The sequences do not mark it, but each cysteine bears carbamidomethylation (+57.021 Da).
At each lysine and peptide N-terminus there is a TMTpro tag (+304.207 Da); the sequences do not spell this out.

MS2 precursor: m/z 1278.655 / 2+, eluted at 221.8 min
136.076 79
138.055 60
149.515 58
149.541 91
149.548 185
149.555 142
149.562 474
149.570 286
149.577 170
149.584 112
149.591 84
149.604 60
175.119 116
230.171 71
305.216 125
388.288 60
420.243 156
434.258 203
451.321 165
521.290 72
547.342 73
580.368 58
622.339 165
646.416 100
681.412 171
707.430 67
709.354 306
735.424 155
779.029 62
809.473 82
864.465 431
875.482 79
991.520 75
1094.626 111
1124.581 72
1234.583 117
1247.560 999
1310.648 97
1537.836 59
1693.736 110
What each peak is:
ion	m/z
cleaved tag	305.22
b1	434.26
y1	451.32
b2	547.34
y2	580.37
b3	646.42
y3	681.41
y4	809.47
b5	875.48
y6	1094.63
b8	1234.58
Best candidate: ELVNDDEDIDWVQTEK (prob. 99%)
Molecular formula: C99[13C]14H176N22[15N]4O40
Calculated mass: 2555.2888 Da
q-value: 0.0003
Protein match: Protein kinase C iota type (Prkci, Q62074)
Organism: Mus musculus
Neutral mass: 2555.295 Da

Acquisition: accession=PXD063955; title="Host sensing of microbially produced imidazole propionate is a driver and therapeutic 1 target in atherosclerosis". In terms of species, the sample is from Mus musculus. Digestion: trypsin. Precursors were fragmented using HCD; instrument: Orbitrap Fusion.